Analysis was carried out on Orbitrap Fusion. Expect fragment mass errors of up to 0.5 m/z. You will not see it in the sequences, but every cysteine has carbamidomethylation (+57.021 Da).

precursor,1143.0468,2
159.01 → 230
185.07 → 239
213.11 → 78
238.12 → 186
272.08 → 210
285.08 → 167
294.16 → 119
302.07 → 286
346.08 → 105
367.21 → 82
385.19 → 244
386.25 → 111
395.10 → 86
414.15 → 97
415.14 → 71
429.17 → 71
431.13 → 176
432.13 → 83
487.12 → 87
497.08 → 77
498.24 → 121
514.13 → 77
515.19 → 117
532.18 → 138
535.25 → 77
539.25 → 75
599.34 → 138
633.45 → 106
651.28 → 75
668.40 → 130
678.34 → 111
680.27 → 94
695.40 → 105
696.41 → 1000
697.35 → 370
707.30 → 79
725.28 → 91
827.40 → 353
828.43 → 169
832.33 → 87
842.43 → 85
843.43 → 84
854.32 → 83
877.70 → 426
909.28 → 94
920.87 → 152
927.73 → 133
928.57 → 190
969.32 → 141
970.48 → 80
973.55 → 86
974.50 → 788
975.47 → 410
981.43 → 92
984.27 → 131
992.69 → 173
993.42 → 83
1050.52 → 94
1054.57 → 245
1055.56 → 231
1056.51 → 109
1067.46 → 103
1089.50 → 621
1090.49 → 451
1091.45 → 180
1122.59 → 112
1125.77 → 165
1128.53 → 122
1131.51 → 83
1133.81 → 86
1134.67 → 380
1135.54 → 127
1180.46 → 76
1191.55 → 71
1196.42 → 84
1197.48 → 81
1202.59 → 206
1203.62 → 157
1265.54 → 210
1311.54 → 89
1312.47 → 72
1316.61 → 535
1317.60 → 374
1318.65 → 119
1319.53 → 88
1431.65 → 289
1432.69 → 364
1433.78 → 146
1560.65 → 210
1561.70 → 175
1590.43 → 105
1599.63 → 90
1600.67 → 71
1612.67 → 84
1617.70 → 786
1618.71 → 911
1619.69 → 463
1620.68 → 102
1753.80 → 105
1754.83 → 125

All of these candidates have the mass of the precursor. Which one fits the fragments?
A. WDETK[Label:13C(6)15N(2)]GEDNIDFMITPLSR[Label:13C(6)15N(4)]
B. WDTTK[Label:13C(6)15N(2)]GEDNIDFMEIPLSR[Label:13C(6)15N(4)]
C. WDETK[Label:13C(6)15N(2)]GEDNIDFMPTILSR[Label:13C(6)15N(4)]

Candidate C, WDETK[Label:13C(6)15N(2)]GEDNIDFMPTILSR[Label:13C(6)15N(4)]. For the b and y ions, the match counts are 26 for A, 9 for B and 29 for C.

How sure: secure
Explained peaks:
- y1, 185.07
- y2, 272.08
- b2, 302.07
- y3-H2O, 367.21
- y3, 385.19
- b3, 431.13
- y4, 498.24
- b4-H2O, 514.13
- b4, 532.18
- y5, 599.34
- b5-NH3, 651.28
- b5, 668.40
- y6-H2O, 678.34
- y6, 696.41
- y6 isotope, 697.35
- b6-H2O, 707.30
- b6, 725.28
- y7, 827.40
- y7 isotope, 828.43
- b7, 854.32
- y15++, 877.70
- b8, 969.32
- b8 isotope, 970.48
- y8, 974.50
- y8 isotope, 975.47
- y17++, 992.69
- y9, 1089.50
- y9 isotope, 1090.49
- b10, 1196.42
- y10, 1202.59
- y10 isotope, 1203.62
- b11, 1311.54
- b11 isotope, 1312.47
- y11, 1316.61
- y11 isotope, 1317.60
- y12, 1431.65
- y13, 1560.65
- y13 isotope, 1561.70
- y14, 1617.70
- y14 isotope, 1618.71
- y15, 1753.80
- y15 isotope, 1754.83